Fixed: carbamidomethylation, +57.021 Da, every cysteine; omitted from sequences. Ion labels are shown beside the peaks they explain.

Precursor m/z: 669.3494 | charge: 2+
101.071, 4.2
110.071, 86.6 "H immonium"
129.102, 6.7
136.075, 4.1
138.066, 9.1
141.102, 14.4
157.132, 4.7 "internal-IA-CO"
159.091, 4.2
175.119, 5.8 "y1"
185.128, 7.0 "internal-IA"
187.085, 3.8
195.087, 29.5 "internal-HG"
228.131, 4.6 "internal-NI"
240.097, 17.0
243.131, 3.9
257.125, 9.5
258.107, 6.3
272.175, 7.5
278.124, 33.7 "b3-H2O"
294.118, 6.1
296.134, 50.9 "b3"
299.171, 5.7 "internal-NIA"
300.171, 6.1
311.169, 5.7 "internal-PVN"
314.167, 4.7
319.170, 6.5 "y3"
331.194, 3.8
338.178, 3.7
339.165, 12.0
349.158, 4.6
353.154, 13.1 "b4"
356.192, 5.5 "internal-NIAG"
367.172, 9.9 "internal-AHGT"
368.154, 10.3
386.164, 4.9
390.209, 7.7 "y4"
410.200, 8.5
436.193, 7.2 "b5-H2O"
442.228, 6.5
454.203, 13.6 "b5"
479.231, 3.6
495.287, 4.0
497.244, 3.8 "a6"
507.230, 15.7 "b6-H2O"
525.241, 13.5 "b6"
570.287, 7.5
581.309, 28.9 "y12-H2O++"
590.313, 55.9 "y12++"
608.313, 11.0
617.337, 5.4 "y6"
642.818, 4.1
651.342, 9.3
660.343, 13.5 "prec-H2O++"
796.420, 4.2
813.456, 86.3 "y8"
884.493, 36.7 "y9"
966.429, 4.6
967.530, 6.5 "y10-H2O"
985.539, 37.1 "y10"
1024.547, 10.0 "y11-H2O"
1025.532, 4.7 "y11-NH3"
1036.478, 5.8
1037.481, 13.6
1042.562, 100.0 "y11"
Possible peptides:
1. SAHGTAPVNIAGSR (confident)
Monoisotopic mass: 1336.6848 Da; Bond coverage: 9 of 13; From protein: Serine/arginine repetitive matrix protein 2 (Srrm2, Q8BTI8); Protein positions: 2296-2309; Organism: Mus musculus; Precursor neutral mass: 1336.684 Da

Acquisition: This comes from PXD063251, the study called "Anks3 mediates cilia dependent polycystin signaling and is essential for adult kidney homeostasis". The sample material stems from Mus musculus. Anti-Anks3 immunoprecipitation with Protein G magnetic beads; SDS-PAGE, 75 kDa band excised, in-gel reduction, alkylation and trypsin digestion; nanoACQUITY C18 nanoLC, Orbitrap HCD MS/MS, label-free quantitation, triplicate injections. The sample: strain: Pkd1 flox/flox; Pax8rtTA; TetOCre; material: primary kidney cell culture; extract: anti-Anks3 immunoprecipitate, 75 kDa gel band. The digest was prepared with trypsin. The peptides were measured on Q Exactive Plus.